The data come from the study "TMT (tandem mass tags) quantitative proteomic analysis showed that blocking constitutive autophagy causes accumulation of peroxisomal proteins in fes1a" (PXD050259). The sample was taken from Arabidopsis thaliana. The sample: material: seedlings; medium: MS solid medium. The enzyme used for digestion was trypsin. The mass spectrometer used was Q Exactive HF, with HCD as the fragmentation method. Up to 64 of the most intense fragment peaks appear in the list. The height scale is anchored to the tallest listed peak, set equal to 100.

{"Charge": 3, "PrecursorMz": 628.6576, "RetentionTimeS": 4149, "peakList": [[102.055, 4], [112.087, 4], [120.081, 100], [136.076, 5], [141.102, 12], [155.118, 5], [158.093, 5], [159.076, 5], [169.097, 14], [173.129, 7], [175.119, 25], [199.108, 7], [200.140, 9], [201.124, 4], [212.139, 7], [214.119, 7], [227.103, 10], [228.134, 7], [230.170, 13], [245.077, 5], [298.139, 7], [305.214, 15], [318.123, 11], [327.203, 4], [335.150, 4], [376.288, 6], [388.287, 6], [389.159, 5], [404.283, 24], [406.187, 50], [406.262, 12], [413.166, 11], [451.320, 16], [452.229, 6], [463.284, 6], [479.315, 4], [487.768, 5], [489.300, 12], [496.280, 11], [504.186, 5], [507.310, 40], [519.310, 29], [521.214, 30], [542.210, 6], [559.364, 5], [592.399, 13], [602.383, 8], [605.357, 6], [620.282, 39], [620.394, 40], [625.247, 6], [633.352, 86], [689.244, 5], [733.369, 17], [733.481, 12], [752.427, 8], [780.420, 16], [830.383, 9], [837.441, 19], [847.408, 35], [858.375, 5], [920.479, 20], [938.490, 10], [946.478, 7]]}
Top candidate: [TMTpro]-VDNFGTVNLVDAC[Carbamidomethyl]R
Est. probability: 0.99
Elemental formula: C74[13C]7H131N21[15N]2O26S | Theoretical neutral mass: 1882.9532 Da | Precursor error: -1.2 ppm | Cleavages seen: 13 of 13 | Source protein: Uncharacterized protein At2g34460, chloroplastic (At2g34460, Q8H124) | Residues: 136-149 | Taxon: Arabidopsis thaliana | Observed mass: 1882.951 Da
Fragment ions: 112.087 Imm-R-NH3 | 120.081 Imm-F | 158.093 y1-NH3 | 159.076 int GT | 173.129 int TV-CO | 175.119 y1 | 200.140 int NL-CO | 201.124 int TV | 214.119 int VN | 228.134 int NL | 305.214 intact tag | 318.123 y2-NH3 | 327.203 int VNL | 335.150 y2 | 376.288 a1 | 389.159 y3-NH3 | 404.283 b1 | 406.187 y3 | 504.186 y4-NH3 | 519.310 b2 | 521.214 y4 | 605.357 a3 | 620.282 y5 | 633.352 b3 | 733.369 y6 | 752.427 a4 | 780.420 b4 | 830.383 y7-NH3 | 837.441 b5 | 847.408 y7 | 920.479 b6-H2O | 938.490 b6 | 946.478 y8